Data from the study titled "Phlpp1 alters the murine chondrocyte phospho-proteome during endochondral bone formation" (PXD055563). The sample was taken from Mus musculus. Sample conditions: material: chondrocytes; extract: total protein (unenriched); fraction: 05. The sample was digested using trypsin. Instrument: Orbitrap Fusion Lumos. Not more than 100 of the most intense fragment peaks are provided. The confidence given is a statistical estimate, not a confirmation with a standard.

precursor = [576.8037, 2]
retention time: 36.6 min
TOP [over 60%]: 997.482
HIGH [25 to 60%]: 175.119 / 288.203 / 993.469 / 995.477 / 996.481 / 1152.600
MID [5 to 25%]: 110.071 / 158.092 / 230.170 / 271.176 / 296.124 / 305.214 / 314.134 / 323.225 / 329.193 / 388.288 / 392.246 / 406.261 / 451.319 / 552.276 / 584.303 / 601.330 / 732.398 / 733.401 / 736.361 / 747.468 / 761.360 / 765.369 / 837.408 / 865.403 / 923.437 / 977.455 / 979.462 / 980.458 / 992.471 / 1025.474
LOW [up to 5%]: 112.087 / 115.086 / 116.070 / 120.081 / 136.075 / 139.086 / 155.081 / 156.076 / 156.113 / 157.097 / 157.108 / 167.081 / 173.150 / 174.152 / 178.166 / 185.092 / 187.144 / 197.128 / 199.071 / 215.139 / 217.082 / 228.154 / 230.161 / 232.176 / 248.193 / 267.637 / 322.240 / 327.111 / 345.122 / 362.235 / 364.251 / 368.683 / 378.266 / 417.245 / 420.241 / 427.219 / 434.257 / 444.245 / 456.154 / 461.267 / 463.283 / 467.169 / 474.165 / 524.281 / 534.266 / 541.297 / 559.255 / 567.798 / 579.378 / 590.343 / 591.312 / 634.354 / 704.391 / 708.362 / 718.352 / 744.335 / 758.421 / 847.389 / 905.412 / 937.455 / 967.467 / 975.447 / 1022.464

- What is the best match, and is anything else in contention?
  (tmtpro)-SC(cam)PSELR
Posterior probability: 95%
Alternative assignments: none

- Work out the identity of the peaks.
  175.119 [y1], 288.203 [y2], 417.245 [y3], 601.330 [y5], 761.360 [y6], 392.246 [b1], 552.276 [b2], 736.361 [b4], 865.403 [b5], 157.108 [y1-H2O], 158.092 [y1-NH3], 271.176 [y2-NH3], 584.303 [y5-NH3], 744.335 [y6-NH3], 534.266 [b2-H2O], 718.352 [b4-H2O], 847.389 [b5-H2O], 364.251 [a1], 524.281 [a2], 708.362 [a4], 837.408 [a5], 567.798 [prec-H2O 2+], 1152.600 [prec], 296.124 [PSE-H2O internal], 314.134 [PSE internal], 327.111 [C(cam)PS-H2O internal], 345.122 [C(cam)PS internal], 427.219 [PSEL internal], 474.165 [C(cam)PSE internal], 112.087 [Imm-R-NH3], 305.214 [tag ion]

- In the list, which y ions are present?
  y1, y2, y3, y5 and y6.